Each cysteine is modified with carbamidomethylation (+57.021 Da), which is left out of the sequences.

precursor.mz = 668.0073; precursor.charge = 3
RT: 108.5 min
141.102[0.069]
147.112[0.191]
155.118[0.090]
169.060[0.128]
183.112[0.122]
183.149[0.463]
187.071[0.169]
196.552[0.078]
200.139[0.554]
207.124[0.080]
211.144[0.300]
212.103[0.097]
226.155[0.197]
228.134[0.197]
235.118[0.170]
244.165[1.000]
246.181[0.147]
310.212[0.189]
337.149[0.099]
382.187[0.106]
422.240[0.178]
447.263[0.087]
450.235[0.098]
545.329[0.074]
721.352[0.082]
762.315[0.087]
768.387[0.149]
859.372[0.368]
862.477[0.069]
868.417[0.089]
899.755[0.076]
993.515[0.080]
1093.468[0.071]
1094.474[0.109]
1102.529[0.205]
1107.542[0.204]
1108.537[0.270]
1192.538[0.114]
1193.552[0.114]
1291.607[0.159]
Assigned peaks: 147.112: y1, 169.060: b2-H2O, 187.071: b2, 226.155: y2-H2O, 244.165: y2, 310.212: PIV internal, 337.149: b4-H2O, 382.187: FPH internal, 450.235: b5-H2O, 721.352: y6, 868.417: y7, 1102.529: y9
Candidate peptides: {"EGAPIVVSFPHFYQADPK": "90%"}
Theoretical neutral mass: 2000.9996 Da
Mass error: +0.2 ppm
Explained intensity: 36%
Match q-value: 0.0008
Protein: Scavenger receptor class B, member 2a (scarb2a, A0A671U7Z2)
Neutral mass: 2001.000 Da
Stretches of unproven order: E1-G2, A3-F9, P10-H11, Y13-D16

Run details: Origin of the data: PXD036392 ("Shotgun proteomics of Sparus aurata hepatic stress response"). The biological source of the sample is Sparus aurata. The proteins had been digested by trypsin. The mass spectrometer used for acquisition was Q Exactive.